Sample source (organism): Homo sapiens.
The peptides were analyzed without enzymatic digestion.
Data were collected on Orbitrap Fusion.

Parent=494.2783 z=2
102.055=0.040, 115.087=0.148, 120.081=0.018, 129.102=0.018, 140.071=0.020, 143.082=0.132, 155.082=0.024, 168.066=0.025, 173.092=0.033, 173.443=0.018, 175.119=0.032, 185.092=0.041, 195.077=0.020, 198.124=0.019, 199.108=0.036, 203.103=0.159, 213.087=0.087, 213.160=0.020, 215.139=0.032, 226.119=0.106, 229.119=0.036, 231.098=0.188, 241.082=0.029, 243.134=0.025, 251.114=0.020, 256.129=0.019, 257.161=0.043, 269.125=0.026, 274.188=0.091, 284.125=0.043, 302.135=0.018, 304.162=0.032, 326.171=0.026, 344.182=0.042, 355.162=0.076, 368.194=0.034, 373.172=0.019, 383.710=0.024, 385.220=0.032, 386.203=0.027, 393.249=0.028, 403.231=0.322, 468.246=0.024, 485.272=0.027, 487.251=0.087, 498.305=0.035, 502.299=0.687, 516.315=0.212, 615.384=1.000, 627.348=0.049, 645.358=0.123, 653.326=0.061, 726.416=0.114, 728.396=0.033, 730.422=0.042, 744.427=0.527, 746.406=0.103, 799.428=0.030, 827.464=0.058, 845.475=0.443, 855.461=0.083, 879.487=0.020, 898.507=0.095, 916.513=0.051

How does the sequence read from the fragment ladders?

In neutral form, the 2+ precursor at m/z 494.2783 has a mass of 986.542 Da.

Reading the y ions from the C-terminus, with water plus a proton (19.018) as the start:
y2 274.188: +255.170 = tentatively R + V, order unknown
y3 403.231: +129.043 = E
y4 502.299: +99.068 = V
y5 615.384: +113.085 = L/I
y6 744.427: +129.043 = E
y7 845.475: +101.048 = T
y8 916.513: +71.038 = A
From: last y ion; to: whole peptide (MH+); difference: 71.04 = A

The b series is read from the N-terminus and starts from a proton (1.007):
b2 143.082: +142.075 = maybe A + A
b4 373.172: +230.090 = tentatively E + T, or M + V, order unknown

Putting the steps together: AATELVE[gap 255.170]. This is not a full sequence. Mass does not tell L from I, so L stands for either.

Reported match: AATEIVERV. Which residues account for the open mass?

255.170 = RV (calculated 255.170)
Peptide mass: 986.540 Da (calculated).

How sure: 0.99
Annotation:
ion	m/z
y2+	274.188
y3+	403.231
y4+	502.299
y5+	615.384
y6+	744.427
y7+	845.475
y8+	916.513
b2+	143.082
b4+	373.172
y2-NH3+	257.161
y3-H2O+	385.220
y3-NH3+	386.203
y6-H2O+	726.416
y7-H2O+	827.464
y8-H2O+	898.507
b3-H2O+	226.119
b4-H2O+	355.162
b5-H2O+	468.246
a2+	115.087
precursor-H2O++	485.272
internal-AT-H2O	155.082
internal-AT	173.092
internal-TE-CO	203.103
internal-TE-H2O	213.087
internal-IV	213.160
internal-EI-CO	215.139
internal-VE	229.119
internal-TE	231.098
internal-EI	243.134
internal-ATE-H2O	284.125
internal-ATE	302.135
internal-TEI-H2O	326.171
internal-TEI	344.182
internal-IVER	498.305
imm. E	102.055